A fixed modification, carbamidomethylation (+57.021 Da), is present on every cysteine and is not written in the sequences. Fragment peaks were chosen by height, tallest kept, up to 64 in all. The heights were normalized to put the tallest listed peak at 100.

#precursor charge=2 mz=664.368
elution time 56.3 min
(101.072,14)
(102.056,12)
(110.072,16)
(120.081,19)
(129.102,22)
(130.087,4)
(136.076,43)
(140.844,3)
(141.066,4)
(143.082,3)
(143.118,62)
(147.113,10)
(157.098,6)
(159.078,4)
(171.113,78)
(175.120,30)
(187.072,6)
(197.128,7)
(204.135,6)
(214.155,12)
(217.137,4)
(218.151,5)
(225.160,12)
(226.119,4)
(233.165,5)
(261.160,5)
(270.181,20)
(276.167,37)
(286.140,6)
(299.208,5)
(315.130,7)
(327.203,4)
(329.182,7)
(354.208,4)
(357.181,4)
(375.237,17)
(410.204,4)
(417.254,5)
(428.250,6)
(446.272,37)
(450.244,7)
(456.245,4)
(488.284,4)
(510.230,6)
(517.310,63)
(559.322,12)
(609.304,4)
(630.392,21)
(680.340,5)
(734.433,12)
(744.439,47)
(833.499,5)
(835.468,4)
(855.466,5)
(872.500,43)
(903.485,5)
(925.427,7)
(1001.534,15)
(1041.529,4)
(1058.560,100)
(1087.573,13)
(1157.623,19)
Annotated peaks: 175.120 (y1), 276.167 (y2), 375.237 (y3), 446.272 (y4), 517.310 (y5), 630.392 (y6), 744.439 (y7), 872.500 (y8), 1001.534 (y9), 1058.560 (y10), 1157.623 (y11), 171.113 (b2), 270.181 (b3), 327.203 (b4), 456.245 (b5), 855.466 (y8-17), 1041.529 (y10-17), 680.340 (b7-18), 143.118 (a2), 299.208 (a4), 428.250 (a5), 129.102 (int VG-28), 143.082 (int AA), 157.098 (int VG), 159.078 (int GE-28), 187.072 (int GE), 286.140 (int VGE), 315.130 (int GEQ), 101.072 (imm(Q)), 102.056 (imm(E))
Leading candidate: GLVGEQNLAAVTR
Certainty: 0.99
Lower-ranked matches: nothing close
Calculated mass: 1326.7256 Da
Bonds covered: 11 of 12
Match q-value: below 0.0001
From protein: Divalent metal cation transporter (Pden_0319, A1AYT9)
Protein positions: 217-229
Measured neutral mass: 1326.721 Da
Residues whose order the peaks leave open: G1-L2
Probable second peptide in the scan: ARPGGVPVVYASSAAVYGDR [z=3] - 510.230 (y4), 609.304 (y5), 734.433 (b8), 833.499 (b9)

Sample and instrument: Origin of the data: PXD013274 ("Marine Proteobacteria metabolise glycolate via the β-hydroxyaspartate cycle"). The sample derives from Paracoccus denitrificans PD1222. The protease used was trypsin. Acquisition was done on Q Exactive.